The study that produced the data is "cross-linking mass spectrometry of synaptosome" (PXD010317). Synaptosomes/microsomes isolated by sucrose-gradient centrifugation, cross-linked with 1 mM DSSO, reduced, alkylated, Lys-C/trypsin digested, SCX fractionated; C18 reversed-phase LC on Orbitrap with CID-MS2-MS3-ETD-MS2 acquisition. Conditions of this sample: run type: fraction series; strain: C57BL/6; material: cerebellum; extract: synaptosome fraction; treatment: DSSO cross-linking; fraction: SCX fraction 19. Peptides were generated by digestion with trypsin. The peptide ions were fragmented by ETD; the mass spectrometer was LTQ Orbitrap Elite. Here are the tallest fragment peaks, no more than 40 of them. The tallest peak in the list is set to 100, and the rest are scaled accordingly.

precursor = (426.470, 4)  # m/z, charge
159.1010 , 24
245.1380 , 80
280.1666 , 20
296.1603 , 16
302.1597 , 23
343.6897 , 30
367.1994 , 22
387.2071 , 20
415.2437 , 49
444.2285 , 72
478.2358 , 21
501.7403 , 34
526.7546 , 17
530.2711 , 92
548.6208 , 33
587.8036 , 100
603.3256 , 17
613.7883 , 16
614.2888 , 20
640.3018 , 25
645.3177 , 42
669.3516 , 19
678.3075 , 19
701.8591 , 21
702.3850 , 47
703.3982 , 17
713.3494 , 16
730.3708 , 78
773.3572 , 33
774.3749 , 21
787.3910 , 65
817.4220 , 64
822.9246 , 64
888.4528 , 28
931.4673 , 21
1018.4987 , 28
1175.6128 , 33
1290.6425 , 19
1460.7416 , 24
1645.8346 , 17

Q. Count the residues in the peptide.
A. Length: 15 residues.

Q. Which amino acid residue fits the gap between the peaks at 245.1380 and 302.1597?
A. Delta = 57.0217; match: glycine (G) (residue mass 57.0215).

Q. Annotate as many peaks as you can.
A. 587.8036 c10++, 530.2711 z5, 245.1380 z2, 730.3708 c13++, 444.2285 z8++, 787.3910 c14++, 817.4220 c7, 415.2437 z4, 645.3177 c11++, 501.7403 z9++, 343.6897 z6++, 1018.4987 c9, 888.4528 z8+H, 302.1597 z3, 367.1994 c3, 931.4673 c8, 701.8591 c12++, 387.2071 z7++, 280.1666 c2, 603.3256 c5

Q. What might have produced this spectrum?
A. YVSVHVDNSRDLGNK - 99%

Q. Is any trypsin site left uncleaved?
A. Yes: after R10 (1 in all).